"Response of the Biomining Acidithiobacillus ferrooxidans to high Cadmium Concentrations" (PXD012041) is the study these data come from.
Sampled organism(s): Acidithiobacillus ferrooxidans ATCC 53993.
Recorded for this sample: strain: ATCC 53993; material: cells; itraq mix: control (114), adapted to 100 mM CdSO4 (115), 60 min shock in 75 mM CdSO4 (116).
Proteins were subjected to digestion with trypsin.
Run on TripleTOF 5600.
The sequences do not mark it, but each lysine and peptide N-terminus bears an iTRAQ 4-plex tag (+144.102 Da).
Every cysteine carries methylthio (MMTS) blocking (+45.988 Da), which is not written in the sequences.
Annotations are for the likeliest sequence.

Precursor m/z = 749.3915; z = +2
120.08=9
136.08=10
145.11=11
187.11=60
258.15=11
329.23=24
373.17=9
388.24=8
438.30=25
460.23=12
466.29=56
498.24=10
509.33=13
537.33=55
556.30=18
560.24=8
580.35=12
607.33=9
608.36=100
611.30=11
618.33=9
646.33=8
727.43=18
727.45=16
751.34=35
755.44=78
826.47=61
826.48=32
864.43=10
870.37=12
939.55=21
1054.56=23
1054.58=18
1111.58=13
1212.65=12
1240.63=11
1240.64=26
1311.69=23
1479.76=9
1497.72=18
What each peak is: 187.11 is y2+ +PA, 258.15 is y3+ +A, 329.23 is b2+ +AL, 466.29 is b3+ +H, 537.33 is b4+ +A, 608.36 is b5+ +A, 755.44 is b6+ +F, 826.47 is b7+ +A, 939.55 is b8+ +L, 1054.58 is b9+ +D, 1111.58 is b10+ +G, 556.30 is b10++, 1240.64 is b11+ +E, 1311.69 is b12+ +A, 438.30 is a3+, 509.33 is a4+, 727.43 is a6+, 1212.65 is a11+, 120.08 is imm(F), 145.11 is whole tag
ID: ALHAAFALDGEAPA (very high)
Modified residues: only the fixed ones | Precursor error: -4.1 ppm | Intensity explained: 71% | Bond coverage: 11 of 13 | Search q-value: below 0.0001 | From protein: Aspartokinase (DN052_06180, A0A2W1KJS2) | Position in protein: 395-408 | Precursor neutral mass: 1496.768 Da | Residues whose order the peaks leave open: A1-L2, P13-A14